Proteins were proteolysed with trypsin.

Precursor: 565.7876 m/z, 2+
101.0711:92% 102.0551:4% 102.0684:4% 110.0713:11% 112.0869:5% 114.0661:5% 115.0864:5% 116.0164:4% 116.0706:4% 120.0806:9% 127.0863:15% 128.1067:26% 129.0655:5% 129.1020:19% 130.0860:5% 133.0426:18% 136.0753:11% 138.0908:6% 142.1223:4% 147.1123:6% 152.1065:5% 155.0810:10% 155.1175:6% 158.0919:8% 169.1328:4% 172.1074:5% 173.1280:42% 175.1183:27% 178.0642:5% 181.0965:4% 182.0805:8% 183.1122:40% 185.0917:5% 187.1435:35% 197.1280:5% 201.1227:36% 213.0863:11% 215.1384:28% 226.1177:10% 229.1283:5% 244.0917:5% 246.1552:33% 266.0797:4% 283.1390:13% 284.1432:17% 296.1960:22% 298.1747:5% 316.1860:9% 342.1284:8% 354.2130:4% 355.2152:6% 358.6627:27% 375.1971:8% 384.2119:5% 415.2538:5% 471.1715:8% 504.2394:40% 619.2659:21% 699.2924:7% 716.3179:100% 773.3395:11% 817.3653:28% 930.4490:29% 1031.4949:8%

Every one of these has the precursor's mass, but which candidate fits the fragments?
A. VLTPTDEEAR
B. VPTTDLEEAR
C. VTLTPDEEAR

Answer: C

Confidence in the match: 99%
Peak assignments:
716.3179 → y6
173.1280 → a2
183.1122 → b2-H2O
504.2394 → y4
201.1227 → b2
187.1435 → internal TL-CO
246.1552 → y2
930.4490 → y8
817.3653 → y7
215.1384 → internal TL
175.1183 → y1
358.6627 → y6++
296.1960 → b3-H2O
619.2659 → y5
213.0863 → internal PD
316.1860 → internal TLT
1031.4949 → y9
375.1971 → y3
471.1715 → internal PDEE
342.1284 → internal PDE
158.0919 → y1-NH3
699.2924 → y6-NH3
185.0917 → internal PD-CO
197.1280 → internal TL-H2O
298.1747 → internal TLT-H2O
112.0869 → immonium R-NH3
415.2538 → b4
229.1283 → y2-NH3
102.0551 → immonium E